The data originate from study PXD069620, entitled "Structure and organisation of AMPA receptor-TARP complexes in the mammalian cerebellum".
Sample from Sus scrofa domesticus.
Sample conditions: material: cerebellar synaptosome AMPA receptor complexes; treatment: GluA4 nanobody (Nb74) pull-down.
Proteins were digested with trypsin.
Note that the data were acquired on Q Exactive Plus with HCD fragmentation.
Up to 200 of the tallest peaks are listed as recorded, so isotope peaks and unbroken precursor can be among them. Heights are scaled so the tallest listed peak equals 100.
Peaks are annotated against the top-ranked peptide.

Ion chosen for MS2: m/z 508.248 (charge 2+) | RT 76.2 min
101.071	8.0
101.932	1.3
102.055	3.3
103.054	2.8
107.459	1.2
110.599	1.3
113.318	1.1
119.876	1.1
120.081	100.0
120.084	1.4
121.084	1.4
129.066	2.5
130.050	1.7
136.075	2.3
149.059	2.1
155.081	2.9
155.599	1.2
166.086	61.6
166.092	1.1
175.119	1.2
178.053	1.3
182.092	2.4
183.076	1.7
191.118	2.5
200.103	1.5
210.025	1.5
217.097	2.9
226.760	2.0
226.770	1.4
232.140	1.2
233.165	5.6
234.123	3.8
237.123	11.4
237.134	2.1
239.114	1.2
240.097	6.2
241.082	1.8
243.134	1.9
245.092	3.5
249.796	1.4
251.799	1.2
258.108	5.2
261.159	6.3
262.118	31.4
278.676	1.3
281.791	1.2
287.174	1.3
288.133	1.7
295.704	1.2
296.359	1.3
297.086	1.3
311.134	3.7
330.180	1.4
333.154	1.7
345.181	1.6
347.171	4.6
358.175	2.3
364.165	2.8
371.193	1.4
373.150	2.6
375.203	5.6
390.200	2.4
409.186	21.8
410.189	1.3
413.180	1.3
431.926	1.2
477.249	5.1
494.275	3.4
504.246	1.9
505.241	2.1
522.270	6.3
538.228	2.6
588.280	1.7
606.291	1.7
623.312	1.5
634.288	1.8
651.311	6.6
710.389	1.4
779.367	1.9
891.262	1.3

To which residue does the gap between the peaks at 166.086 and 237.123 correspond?
A residue mass of 71.037, that of alanine (A), matches the observed gap of 71.037.

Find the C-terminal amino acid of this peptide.
The residue is phenylalanine (F).

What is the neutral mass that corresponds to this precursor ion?
First m/z − 1.00728, then × 2: 1014.481 Da.

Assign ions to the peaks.
- 166.086: y1+
- 237.123: y2+
- 262.118: b2+
- 409.186: b3+
- 522.270: b4+
- 651.311: b5+
- 779.367: b6+
- 347.171: y3-H2O+
- 245.092: b2-NH3+
- 505.241: b4-NH3+
- 634.288: b5-NH3+
- 234.123: a2+
- 494.275: a4+
- 200.103: QA internal
- 233.165: FL-CO internal
- 240.097: EQ-H2O internal
- 243.134: LE internal
- 258.108: EQ internal
- 261.159: FL internal
- 371.193: LEQ internal
- 375.203: NFL internal
- 390.200: FLE internal
- 504.246: NFLE internal
- 101.071: imm. Q
- 102.055: imm. E
- 120.081: imm. F
- 121.084: imm. F isotope
- 410.189: b3+ isotope

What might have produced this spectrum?
FNFLEQAF - confident

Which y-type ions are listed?
y1 and y2.

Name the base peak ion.
The annotation at m/z 120.081 is imm. F, which stands for the immonium ion of phenylalanine.

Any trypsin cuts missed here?
No missed sites.